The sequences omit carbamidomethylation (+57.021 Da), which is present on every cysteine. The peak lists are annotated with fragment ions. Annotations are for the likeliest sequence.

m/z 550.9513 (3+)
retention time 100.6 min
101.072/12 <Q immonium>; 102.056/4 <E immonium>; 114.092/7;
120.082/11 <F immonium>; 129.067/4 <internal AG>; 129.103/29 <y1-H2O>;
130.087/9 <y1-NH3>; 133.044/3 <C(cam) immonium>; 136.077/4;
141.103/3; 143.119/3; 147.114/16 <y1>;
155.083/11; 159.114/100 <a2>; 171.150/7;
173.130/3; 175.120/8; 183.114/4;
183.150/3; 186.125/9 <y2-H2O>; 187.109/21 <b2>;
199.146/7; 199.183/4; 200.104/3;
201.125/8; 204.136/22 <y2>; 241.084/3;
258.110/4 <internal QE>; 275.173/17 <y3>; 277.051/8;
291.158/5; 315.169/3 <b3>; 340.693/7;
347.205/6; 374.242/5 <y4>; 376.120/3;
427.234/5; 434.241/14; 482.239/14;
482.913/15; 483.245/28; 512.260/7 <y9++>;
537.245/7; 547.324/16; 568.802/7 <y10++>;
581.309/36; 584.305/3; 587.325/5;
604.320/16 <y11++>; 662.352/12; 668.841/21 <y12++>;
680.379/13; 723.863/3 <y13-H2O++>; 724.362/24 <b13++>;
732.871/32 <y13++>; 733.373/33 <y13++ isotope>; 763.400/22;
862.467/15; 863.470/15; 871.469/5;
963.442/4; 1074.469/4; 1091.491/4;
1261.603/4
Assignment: SVQEALRFGCQ[+0.9840]VAGK
Est. probability: 99%
Lower-ranked matches: -
PTMs: deamidation on Q11 | Theoretical neutral mass: 1649.8195 Da | Error: +7.6 ppm | Bond coverage: 9 of 14 | Observed mass: 1649.832 Da | Residues whose order the peaks leave open: S1-V2, R7-Q11

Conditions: Sample species: Homo sapiens. Proteins were cut into peptides with trypsin. For these spectra the fragmentation method was HCD.